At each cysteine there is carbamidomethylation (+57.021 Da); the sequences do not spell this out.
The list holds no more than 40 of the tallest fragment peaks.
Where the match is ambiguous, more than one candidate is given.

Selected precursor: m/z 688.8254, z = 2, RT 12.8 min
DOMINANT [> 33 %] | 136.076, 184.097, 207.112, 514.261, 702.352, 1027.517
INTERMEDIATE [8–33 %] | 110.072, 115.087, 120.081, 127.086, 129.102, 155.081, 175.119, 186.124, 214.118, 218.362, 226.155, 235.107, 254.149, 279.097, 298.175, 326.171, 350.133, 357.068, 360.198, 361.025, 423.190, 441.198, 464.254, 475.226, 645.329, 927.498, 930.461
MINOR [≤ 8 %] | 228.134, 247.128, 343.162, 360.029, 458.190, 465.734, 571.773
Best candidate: AYDPK[Succinyl]GGLDNAR
ID confidence: 0.99
Molecular formula: C58H89N17O22
Calculated mass: 1375.6368 Da
Bond coverage: 8 of 11
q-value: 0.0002
Protein match: Glutamine synthetase (Glul, P15105)
Protein positions: 287-298
Species: Mus musculus
Precursor neutral mass: 1375.636 Da
Residues whose order the peaks leave open: A1-Y2, G7-L8, N10-A11
Fragment annotation: 136.08 [Y immonium]; 175.12 [y1]; 207.11 [a2]; 228.13 [int GGL]; 235.11 [b2]; 279.10 [int YD]; 298.18 [int PK[Succinyl]-CO]; 326.17 [int PK[Succinyl]]; 343.16 [y7-NH3^2+]; 350.13 [b3]; 360.20 [y3]; 441.20 [int DPK[Succinyl]]; 465.73 [y8^2+]; 475.23 [y4]; 514.26 [y9^2+]; 571.77 [y10^2+]; 645.33 [y6]; 702.35 [y7]; 930.46 [y8]; 1027.52 [y9]

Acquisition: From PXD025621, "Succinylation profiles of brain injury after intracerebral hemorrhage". Taxonomy: Mus musculus. Brain tissue lysed in urea buffer with nicotinamide and trichostatin A, trypsin-digested, succinyllysine peptides enriched with antibody beads, C18 ZipTip desalting; EASY-nLC 1200 reverse-phase gradient, Q Exactive HF(-X) data-dependent HCD, label-free quantification. Sample conditions: strain: C57BL/6; material: brain tissue; treatment: sham (saline injection); time: 3 days after surgery; extract: succinyllysine-enriched peptides. The proteins had been digested by trypsin. Acquired on Q Exactive HF with HCD.